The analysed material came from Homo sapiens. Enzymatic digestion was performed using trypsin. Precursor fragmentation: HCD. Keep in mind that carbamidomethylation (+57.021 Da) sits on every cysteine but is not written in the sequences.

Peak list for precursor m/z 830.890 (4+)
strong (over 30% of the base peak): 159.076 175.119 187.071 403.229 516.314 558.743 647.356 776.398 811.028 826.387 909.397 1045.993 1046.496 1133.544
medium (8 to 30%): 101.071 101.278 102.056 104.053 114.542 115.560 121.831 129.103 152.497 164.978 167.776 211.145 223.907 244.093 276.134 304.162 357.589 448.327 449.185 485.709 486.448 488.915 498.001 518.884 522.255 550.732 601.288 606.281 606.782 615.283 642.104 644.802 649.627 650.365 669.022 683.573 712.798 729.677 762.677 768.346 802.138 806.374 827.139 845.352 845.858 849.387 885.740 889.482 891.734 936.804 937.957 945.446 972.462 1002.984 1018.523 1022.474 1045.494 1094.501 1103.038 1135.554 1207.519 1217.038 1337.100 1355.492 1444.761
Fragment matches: 175.119: y1 +R, 304.162: y2 +E, 403.229: y3 +V, 516.314: y4 +L, 647.356: y5 +M, 776.398: y6 +E, 889.482: y7 +L, 1018.523: y8 +E, 1133.544: y9 +D, 1002.984: y16++, 1046.496: y17++ +S, 1103.038: y18++ +L, 945.446: y23+++, 1045.494: y26+++ +GDK, 187.071: b2 +DA, 244.093: b3 +G, 558.743: b10++, 615.283: b11++ +L, 845.352: b15++, 909.397: b16++ +K, 649.627: b17+++ +Q(deam), 1094.501: b19++ +LQ, 768.346: b20+++ +D, 485.709: b9-NH3++, 606.281: b11-H2O++, 1207.519: b21-H2O++, 159.076: a2, 826.387: prec-H2O++++, 101.071: imm(Q), 102.056: imm(E), 104.053: imm(M), 606.782: b11-H2O++ isotope, 845.858: b15++ isotope
Best match: DAGDKDKEQELSEEDKQ(deam)LQDELEMLVER
Chance of being right: 0.55
Also possible: DAGDKDKEQELSEEDKQLQ(deam)DELEMLVER - 0.35; DAGDKDKEQELSEEDKQLQDELEMLVER picked at isotope +1 - 0.05
Protein match: 26S proteasome non-ATPase regulatory subunit 2 (PSMD2, Q13200)
Residues: 35-62
Protein's organism: Homo sapiens